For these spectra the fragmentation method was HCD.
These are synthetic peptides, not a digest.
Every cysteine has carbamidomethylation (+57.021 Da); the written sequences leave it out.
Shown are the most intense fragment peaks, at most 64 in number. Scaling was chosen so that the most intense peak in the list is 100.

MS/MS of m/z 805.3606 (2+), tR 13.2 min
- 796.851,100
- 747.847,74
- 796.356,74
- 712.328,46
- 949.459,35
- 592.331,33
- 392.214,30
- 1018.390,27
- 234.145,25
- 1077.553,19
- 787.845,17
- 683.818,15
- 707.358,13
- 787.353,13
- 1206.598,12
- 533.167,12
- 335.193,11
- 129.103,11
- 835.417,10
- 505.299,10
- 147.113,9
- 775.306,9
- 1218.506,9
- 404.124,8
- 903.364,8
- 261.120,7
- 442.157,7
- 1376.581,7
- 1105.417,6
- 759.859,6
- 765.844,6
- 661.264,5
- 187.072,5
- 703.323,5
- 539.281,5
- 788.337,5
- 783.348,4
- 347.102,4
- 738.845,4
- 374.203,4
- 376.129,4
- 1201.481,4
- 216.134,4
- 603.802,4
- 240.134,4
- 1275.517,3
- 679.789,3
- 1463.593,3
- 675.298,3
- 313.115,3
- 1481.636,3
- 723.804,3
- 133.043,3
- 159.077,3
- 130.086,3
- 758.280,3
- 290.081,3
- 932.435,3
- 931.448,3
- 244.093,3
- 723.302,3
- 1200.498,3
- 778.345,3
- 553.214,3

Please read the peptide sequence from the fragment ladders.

At charge 2+, a precursor m/z of 805.3606 gives a neutral mass of 1608.707 Da.

y series | from C-terminus | start H2O + H+ (19.018):
y1 147.113: +128.095 = K
y2 234.145: +87.032 = S
y3 335.193: +101.048 = T
y4 392.214: +57.021 = G
y5 505.299: +113.085 = L/I
y6 592.331: +87.032 = S
y7 707.358: +115.027 = D
y8 835.417: +128.059 = Q
y9 949.459: +114.042 = N
y10 1077.553: +128.094 = K
y11 1206.598: +129.045 = E
The gap from the last y ion to the whole peptide (MH+) is 403.12, which corresponds to a gap that this step does not resolve

From a start of one proton (1.007), the b ions read from the N-terminal end:
b(n) 187.072: +186.065 = a gap that may be W, or A + D, or E + G (this step gives no order)
b(n) 244.093: +57.021 = G
b(n) 404.124: +160.031 = C(+57.02)
b(n) 533.167: +129.043 = E
b(n) 661.264: +128.097 = K
b(n) 775.306: +114.042 = N
b(n) 903.364: +128.058 = Q
b(n) 1018.390: +115.026 = D
b(n) 1105.417: +87.027 = S
b(n) 1218.506: +113.089 = L/I
b(n) 1275.517: +57.011 = G
b(n) 1376.581: +101.064 = T
Subtract the last b ion from the whole peptide (MH+, less water): 215.12 = a gap that may be K + S (this step gives no order)

So far the sequence reads <gap 186.065>GCEKNQDSLGTSK, with masses in place of the unread parts. Each L may be isoleucine.

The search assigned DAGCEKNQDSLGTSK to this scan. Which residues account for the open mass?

186.065 Da is DA, whose residues add up to 186.064.
Its calculated mass is 1608.705 Da, and the precursor gives 1608.707.

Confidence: 99%
Assignments: 796.851 = precursor-17^2 | 747.847 = y14^2 | 796.356 = precursor-18^2 | 712.328 = y13^2 | 949.459 = y9 | 592.331 = y6 | 392.214 = y4 | 1018.390 = b9 | 234.145 = y2 | 1077.553 = y10 | 683.818 = y12^2 | 707.358 = y7 | 1206.598 = y11 | 533.167 = b5 | 335.193 = y3 | 129.103 = y1-18 | 835.417 = y8 | 505.299 = y5 | 147.113 = y1 | 775.306 = b7 | 1218.506 = b11 | 404.124 = b4 | 903.364 = b8 | 1376.581 = b13 | 1105.417 = b10 | 661.264 = b6 | 187.072 = b2 | 703.323 = y13-18^2 | 539.281 = y10^2 | 347.102 = internal GCE | 738.845 = y14-18^2 | 374.203 = y4-18 | 376.129 = a4 | 1201.481 = b11-17 | 216.134 = y2-18 | 603.802 = y11^2 | 1275.517 = b12 | 679.789 = b13-18^2 | 675.298 = y12-17^2 | 723.804 = b14-18^2 M+1 | 133.043 = imm(C(cam)) | 159.077 = a2 | 130.086 = y1-17 | 758.280 = b7-17 | 290.081 = internal CE | 932.435 = y9-17 | 931.448 = y9-18 | 244.093 = b3 | 723.302 = b14-18^2 | 1200.498 = b11-18 | 553.214 = b10^2